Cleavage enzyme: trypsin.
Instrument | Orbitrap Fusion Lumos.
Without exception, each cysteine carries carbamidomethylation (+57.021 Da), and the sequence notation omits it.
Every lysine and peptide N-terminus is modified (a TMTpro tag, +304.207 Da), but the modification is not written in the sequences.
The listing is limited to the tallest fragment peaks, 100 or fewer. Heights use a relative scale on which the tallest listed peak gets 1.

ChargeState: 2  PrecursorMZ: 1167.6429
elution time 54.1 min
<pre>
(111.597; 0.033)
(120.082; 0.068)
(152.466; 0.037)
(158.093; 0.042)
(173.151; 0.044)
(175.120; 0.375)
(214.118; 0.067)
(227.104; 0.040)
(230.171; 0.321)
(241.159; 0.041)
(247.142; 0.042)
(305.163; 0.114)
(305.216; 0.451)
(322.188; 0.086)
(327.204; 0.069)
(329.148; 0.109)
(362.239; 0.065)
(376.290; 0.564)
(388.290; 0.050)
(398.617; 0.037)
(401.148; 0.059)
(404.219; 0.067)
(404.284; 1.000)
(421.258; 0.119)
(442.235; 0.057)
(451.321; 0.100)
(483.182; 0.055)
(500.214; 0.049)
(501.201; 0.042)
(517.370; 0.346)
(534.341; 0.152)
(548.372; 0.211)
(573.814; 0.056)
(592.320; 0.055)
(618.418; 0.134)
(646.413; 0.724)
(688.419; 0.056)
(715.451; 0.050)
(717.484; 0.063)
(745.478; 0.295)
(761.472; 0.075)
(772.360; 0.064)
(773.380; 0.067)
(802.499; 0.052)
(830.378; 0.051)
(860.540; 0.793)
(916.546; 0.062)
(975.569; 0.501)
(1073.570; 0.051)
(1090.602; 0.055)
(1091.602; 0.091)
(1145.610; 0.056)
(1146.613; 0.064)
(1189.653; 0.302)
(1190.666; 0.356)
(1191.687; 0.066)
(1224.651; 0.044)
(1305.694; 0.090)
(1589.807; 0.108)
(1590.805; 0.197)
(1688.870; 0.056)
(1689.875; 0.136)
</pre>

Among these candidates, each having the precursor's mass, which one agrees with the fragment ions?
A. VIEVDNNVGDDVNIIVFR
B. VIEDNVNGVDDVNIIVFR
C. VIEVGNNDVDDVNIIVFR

C - VIEVGNNDVDDVNIIVFR. b and y ions that find a matching peak: 14 for A, 14 for B and 18 for C.

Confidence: 99%
Peak assignments:
Imm-F	120.082
y1-NH3	158.093
y1	175.120
internal VN	214.118
y2-NH3	305.163
cleaved tag	305.216
y2	322.188
internal VNI	327.204
internal NDV	329.148
a1	376.290
b1	404.284
y3	421.258
internal DVNI	442.235
b2	517.370
y4	534.341
a3	618.418
b3	646.413
a4	717.484
b4	745.478
y6	761.472
b5	802.499
y7	860.540
b6	916.546
y8	975.569
y9-NH3	1073.570
y9	1090.602
b8	1145.610
b8 M+1	1146.613
y10	1189.653
y10 M+1	1190.666
y14	1589.807
y14 M+1	1590.805
y15	1688.870